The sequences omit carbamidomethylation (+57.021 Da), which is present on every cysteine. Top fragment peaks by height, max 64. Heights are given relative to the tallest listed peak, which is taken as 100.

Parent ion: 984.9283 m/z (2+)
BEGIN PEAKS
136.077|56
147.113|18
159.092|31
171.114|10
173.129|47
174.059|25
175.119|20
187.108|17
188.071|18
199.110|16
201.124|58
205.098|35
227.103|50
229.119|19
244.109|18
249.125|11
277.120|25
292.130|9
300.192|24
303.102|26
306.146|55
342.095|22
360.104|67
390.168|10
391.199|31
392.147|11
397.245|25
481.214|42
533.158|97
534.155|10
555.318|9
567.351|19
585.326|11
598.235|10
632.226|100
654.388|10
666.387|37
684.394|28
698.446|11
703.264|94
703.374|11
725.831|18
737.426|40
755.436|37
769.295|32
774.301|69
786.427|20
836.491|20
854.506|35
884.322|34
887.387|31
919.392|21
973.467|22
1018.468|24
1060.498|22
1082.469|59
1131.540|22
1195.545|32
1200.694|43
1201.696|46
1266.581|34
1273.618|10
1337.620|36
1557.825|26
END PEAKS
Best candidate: [Acetyl]-MEDDVAALVVDNGSGM[Oxidation]CK (confidence 0.99)
Molecular formula: C78H129N21O32S3
Calculated mass: 1967.8275 Da
Precursor error: +7.4 ppm
Cleavages seen: 11 of 17
Protein: Actin (NEMVEDRAFT_v1g169611, A7SEB1)
Protein positions: 1-18
Organism: Nematostella vectensis
Residues the ladder does not order: N12-G13, S14-C17
Matched peaks: 147.113 y(1), 174.059 b(1), 303.102 b(2), 342.095 int(EDD-H2O), 360.104 int(EDD), 533.158 b(4), 598.235 y(5), 632.226 b(5), 703.264 b(6), 769.295 y(7), 774.301 b(7), 884.322 y(8), 887.387 b(8), 919.392 y(9)-CH4SO, 1018.468 y(10)-CH4SO, 1082.469 y(10), 1195.545 y(11), 1266.581 y(12), 1273.618 y(13)-CH4SO, 1337.620 y(13)

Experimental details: Origin (species): Nematostella vectensis. Conditions of this sample: material: whole polyps (3 females pooled); strain: North Carolina population; treatment: control (20 °C, normal conditions). The digestion used trypsin. The instrument was Q Exactive, and the fragmentation method was HCD.